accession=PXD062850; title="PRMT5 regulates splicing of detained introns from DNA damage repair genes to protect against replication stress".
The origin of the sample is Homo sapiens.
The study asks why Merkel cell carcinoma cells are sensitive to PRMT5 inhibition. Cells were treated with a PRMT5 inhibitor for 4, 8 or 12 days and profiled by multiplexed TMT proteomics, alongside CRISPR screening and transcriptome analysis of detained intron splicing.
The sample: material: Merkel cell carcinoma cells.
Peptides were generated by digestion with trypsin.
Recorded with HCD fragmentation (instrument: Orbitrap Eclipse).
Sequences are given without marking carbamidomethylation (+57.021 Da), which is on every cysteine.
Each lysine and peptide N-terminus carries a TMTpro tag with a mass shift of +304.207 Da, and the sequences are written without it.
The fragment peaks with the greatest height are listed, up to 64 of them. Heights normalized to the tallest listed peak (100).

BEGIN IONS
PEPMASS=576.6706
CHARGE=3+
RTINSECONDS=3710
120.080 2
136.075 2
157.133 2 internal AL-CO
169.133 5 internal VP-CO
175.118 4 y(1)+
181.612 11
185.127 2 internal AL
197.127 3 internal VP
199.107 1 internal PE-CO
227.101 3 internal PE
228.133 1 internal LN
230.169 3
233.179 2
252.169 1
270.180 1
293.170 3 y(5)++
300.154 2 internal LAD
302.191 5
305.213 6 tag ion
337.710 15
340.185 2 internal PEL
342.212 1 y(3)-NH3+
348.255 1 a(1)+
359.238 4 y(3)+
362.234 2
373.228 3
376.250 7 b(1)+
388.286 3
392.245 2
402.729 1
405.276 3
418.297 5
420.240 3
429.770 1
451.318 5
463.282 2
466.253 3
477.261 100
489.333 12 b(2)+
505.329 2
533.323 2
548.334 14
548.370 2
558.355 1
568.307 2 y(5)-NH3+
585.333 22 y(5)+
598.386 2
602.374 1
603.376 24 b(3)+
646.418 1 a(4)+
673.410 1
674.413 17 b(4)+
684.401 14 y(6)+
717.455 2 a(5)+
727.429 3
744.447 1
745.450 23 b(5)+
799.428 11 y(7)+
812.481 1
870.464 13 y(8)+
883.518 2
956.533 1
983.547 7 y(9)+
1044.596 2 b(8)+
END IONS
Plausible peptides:
* ALNAALADVPELAR - 99%
Elemental formula: C70[13C]7H131N19[15N]2O23 | Theoretical neutral mass: 1726.9902 Da | Precursor mass error: -0.1 ppm | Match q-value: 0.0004 | Protein match: 1,4-alpha-glucan-branching enzyme (GBE1, Q04446) | Precursor neutral mass: 1726.990 Da | Termini: one end was not made by the enzyme